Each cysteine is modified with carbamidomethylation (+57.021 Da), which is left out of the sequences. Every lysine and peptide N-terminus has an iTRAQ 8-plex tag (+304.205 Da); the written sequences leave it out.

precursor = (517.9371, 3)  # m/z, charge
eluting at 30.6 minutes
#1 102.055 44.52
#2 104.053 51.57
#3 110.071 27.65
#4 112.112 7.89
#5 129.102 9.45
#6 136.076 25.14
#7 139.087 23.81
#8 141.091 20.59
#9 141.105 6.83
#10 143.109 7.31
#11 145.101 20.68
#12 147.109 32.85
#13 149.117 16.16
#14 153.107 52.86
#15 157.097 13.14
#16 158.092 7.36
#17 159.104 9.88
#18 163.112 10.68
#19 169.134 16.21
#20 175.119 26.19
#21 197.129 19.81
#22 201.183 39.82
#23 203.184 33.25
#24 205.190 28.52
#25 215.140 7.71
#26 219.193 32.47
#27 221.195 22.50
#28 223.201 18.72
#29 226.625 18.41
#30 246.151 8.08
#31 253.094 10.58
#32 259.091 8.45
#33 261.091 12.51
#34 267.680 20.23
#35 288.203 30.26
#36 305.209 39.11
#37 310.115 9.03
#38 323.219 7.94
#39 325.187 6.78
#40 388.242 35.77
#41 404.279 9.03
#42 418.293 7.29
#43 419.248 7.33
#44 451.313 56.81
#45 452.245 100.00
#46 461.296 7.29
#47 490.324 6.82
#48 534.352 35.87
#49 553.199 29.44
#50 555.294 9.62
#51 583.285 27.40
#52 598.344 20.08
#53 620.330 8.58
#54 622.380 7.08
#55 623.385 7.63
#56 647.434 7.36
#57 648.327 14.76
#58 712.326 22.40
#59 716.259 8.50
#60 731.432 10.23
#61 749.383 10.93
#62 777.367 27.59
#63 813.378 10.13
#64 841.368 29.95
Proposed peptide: M[Oxidation]MEEIM[Oxidation]K
Conf.: confident, 99%
Mods: oxidation on M1 and oxidation on M6; Elemental formula: C51[13C]14H114N14[15N]2O20S3; Precursor error: -4.7 ppm; Explained intensity: 38%; Bonds covered: 6 of 6; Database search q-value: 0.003; Observed mass: 1550.789 Da
What each peak is:
  102.055 imm. E
  104.053 imm. M
  305.209 tag ion
  451.313 y1
  452.245 b1
  534.352 y2-CH4SO
  555.294 a2
  583.285 b2
  598.344 y2
  647.434 y3-CH4SO
  648.327 b3-CH4SO
  712.326 b3
  777.367 b4-CH4SO
  813.378 a4
  841.368 b4

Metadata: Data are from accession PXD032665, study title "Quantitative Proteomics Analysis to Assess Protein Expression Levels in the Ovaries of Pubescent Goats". Derived from Capra hircus. Sample details: strain: Anhui white goat; material: ovary; itraq mix: prepubertal and pubertal ovaries. Digested with trypsin. The instrument was Q Exactive HF.